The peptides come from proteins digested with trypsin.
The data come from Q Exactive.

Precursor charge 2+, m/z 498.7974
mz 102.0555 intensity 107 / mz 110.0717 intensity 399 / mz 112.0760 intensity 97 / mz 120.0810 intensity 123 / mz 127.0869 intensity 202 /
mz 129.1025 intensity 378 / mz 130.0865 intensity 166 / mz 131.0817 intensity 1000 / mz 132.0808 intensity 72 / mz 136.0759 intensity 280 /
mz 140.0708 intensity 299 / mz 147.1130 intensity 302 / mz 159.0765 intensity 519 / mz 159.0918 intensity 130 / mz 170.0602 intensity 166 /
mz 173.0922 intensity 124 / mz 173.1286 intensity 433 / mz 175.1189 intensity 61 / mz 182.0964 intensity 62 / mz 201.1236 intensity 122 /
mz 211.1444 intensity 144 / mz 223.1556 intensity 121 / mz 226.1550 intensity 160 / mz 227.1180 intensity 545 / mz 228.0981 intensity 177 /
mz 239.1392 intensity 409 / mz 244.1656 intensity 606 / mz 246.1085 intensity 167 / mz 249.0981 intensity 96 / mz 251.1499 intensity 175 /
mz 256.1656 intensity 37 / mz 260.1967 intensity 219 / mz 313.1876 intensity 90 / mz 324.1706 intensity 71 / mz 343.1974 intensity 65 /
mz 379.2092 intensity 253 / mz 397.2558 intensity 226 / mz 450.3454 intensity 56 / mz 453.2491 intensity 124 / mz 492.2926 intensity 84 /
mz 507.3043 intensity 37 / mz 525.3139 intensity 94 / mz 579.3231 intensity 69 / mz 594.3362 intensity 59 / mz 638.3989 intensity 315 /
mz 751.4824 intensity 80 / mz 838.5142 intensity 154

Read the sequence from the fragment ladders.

For precursor m/z 498.7974 and charge 2+: neutral mass 995.580 Da.

The y series is read from the C-terminus and starts from water plus a proton (19.018):
y1 147.1130: +128.0952 = K
y2 260.1967: +113.0837 = L/I
y3 397.2558: +137.0591 = H
y4 525.3139: +128.0581 = Q
y5 638.3989: +113.0850 = L/I
y6 751.4824: +113.0835 = L/I
y7 838.5142: +87.0318 = S
From the last y ion to the whole peptide (MH+): 158.07 = a gap that fits A + S, or G + T (order open)

Stepping through the b ions from the N-terminus, beginning from a proton (1.007):
b2 159.0765: +158.0692 = a gap that fits A + S, or G + T (order open)
b3 246.1085: +87.0320 = S

The steps fix [158.0692]SLLQHLK, where a mass stands for residues that they leave open. Read L as L or I.

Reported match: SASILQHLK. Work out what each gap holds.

Gap 158.0692 -> SA (158.069)
Calculated mass 995.576 Da; observed 995.580 Da.

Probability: 0.99
Interpreted peaks: imm. H = 110.0717; y1-18 = 129.1025; y1-17 = 130.0865; a2 = 131.0817; y1 = 147.1130; b2 = 159.0765; b3-18 = 228.0981; b3 = 246.1085; y2 = 260.1967; int(LQH) = 379.2092; y3 = 397.2558; int(ILQH) = 492.2926; y4-18 = 507.3043; y4 = 525.3139; y5 = 638.3989; y6 = 751.4824; y7 = 838.5142